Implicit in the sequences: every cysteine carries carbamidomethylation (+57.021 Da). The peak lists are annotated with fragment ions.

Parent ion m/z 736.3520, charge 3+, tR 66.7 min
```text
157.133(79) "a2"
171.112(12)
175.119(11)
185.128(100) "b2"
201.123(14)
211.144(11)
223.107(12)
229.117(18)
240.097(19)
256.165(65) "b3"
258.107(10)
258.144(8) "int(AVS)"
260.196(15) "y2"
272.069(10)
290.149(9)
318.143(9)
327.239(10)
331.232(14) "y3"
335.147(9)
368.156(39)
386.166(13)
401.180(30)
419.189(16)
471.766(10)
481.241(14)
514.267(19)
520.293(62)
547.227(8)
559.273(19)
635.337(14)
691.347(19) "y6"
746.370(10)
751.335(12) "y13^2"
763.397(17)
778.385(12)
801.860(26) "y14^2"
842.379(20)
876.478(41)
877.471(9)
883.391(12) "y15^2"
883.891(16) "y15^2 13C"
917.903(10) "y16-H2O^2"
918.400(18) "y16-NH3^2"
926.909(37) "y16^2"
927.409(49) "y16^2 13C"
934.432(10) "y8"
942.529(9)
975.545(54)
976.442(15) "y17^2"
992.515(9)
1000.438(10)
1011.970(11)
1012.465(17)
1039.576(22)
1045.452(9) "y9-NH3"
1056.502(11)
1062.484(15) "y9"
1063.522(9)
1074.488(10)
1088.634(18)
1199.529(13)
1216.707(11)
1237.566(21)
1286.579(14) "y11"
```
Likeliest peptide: ALAVSYTNTSHQQDACEALK (prob. 99%)
Elemental formula: C92H147N27O34S | Monoisotopic mass: 2206.0324 Da | Mass error: +0.8 ppm | Intensity explained: 43% | Protein: PEX5-related protein (Pex5l, Q8C437) | Protein's organism: Mus musculus | Termini: one end was not made by the enzyme

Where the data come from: Sample species: Mus musculus. Sample conditions: genotype: wild type. The digesting enzyme was trypsin. Fragmentation by HCD; spectra measured on Q Exactive Plus.